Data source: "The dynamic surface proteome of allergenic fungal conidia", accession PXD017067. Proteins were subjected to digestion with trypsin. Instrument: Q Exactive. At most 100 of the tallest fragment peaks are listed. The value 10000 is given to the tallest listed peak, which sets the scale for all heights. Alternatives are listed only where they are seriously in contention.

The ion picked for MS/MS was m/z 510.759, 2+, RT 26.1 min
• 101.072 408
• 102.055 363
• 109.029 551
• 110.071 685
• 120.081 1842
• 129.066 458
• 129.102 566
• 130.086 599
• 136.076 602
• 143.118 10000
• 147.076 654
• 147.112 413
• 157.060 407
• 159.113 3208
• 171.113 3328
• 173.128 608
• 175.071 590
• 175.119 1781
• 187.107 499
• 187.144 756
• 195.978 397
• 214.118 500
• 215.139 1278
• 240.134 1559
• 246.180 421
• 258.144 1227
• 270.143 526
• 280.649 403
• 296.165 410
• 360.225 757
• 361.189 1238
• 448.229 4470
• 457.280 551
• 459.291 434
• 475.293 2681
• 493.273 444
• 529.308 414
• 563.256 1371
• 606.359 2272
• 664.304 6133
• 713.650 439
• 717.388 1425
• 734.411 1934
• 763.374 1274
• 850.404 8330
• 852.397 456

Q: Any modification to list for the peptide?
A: Nope.

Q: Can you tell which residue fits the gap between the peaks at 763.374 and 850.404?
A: Observed 87.030, residue mass 87.032, matched to serine (S).

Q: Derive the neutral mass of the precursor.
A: Applying (m/z − 1.00728) × 2 yields 1019.503 Da.

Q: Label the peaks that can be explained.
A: 175.119 (y1 +R) | 448.229 (y3 +SW) | 563.256 (y4 +D) | 664.304 (y5 +T) | 763.374 (y6 +V) | 850.404 (y7 +S) | 171.113 (b2 +GI) | 258.144 (b3 +S) | 240.134 (b3-H2O) | 143.118 (a2) | 159.113 (SV-CO internal) | 187.107 (SV internal)

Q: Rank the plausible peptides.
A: GISVTDSWR
Assignment confidence: 99%

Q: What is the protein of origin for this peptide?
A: chitinase (AFUA_3G07160, A4D9F7, Aspergillus fumigatus), residues 344 to 352.

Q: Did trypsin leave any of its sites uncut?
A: None were missed.

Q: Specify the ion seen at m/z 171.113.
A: The ion b2 accounts for m/z 171.113: the first 2 residues (GI), charge 1+.

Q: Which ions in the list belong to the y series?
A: y1, y3, y4, y5, y6 and y7.